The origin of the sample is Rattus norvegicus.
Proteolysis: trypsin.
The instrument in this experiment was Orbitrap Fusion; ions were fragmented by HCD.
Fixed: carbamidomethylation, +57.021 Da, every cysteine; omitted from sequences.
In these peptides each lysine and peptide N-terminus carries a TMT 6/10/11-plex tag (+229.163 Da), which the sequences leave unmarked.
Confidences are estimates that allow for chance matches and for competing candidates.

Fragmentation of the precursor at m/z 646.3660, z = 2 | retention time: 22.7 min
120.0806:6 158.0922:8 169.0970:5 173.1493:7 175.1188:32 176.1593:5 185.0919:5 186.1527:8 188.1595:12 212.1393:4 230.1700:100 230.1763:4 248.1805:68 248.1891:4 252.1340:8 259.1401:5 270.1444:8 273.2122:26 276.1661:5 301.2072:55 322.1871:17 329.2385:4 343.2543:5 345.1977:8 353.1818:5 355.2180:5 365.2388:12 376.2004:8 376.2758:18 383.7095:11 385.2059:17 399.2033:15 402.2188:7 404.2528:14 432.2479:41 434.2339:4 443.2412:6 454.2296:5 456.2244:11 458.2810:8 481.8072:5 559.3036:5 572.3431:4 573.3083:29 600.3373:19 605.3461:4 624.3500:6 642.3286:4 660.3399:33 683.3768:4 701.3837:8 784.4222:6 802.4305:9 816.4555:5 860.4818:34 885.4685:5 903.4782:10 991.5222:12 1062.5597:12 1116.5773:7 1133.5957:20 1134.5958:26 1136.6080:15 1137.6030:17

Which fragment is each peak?
158.09 = y1-NH3+, 175.12 = y1+, 230.17 = whole tag, 252.13 = PAT-H2O internal, 259.14 = y2-NH3+, 270.14 = PAT internal, 273.21 = a1+, 276.17 = y2+, 301.21 = b1+, 404.25 = a2+, 432.25 = b2+, 572.34 = a4+, 600.34 = b4+, 683.38 = b5-H2O+, 701.38 = b5+, 784.42 = b6-H2O+, 802.43 = b6+, 860.48 = y8+, 885.47 = b7-H2O+, 903.48 = b7+, 991.52 = y9+

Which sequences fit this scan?
AMPATTTLTR (high)

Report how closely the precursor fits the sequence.
Taking 646.3657 as the calculated m/z, the error equals +0.5 ppm.

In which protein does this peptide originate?
Acyl-CoA dehydrogenase family, member 10 (Acad10, A0ABZ3NNP8), residues 607 to 616.

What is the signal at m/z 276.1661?
The annotation at m/z 276.1661 is y2+, which stands for the last 2 residues (TR), charge 1+.

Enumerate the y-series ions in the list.
y1, y2, y8 and y9.